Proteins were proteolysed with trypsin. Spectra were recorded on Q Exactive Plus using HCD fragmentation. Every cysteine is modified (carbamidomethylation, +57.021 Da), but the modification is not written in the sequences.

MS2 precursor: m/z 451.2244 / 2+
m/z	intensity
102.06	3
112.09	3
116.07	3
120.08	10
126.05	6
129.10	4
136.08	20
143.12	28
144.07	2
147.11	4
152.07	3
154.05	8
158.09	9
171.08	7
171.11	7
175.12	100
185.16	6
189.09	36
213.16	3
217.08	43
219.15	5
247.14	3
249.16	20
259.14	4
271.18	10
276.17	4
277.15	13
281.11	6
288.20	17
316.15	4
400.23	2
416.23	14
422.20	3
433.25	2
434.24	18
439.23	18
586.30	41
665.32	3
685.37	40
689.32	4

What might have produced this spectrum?
SEVFYTR - 99%

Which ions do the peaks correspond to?
102.06 (Imm-E), 112.09 (Imm-R-NH3), 120.08 (Imm-F), 136.08 (Imm-Y), 158.09 (y1-NH3), 175.12 (y1), 189.09 (a2), 217.08 (b2), 219.15 (int VF-CO), 247.14 (int VF), 259.14 (y2-NH3), 276.17 (y2), 316.15 (b3), 422.20 (y3-NH3), 439.23 (y3), 586.30 (y4), 685.37 (y5)

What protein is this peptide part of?
Nucleoporin Nup133/Nup155-like N-terminal domain-containing protein (Mp_1g23960, A0AAF6ATN5), residues 771 to 777 (other genes whose proteins hold it: 1).